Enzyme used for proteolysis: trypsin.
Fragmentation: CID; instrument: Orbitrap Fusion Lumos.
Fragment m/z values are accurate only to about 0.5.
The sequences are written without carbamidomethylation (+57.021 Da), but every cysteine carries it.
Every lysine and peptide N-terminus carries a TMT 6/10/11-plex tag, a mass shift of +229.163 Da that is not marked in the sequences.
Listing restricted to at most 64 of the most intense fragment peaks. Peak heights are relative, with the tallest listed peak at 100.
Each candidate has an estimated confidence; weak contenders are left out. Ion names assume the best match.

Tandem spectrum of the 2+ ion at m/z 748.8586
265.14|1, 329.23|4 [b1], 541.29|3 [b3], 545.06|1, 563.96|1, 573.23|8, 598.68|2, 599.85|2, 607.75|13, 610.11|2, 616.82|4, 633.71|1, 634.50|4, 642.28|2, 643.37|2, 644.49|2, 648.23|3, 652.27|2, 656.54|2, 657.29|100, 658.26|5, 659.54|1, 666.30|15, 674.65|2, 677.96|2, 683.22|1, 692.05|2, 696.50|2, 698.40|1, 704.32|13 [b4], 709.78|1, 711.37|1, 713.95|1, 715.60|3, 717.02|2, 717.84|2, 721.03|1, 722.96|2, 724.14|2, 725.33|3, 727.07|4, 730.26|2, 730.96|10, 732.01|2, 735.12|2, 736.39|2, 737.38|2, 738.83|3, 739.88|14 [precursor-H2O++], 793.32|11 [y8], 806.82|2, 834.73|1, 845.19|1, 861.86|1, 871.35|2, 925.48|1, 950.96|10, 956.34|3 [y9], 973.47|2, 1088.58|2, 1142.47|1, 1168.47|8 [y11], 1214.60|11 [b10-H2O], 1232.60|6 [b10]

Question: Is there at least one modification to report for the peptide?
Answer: None.

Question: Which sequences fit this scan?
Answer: VPDYPGDDGSVF
ID confidence: secure

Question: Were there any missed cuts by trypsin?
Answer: Count: 0.

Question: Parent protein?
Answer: Prostaglandin G/H synthase 1 (Ptgs1, Q63921), residues 584 to 595.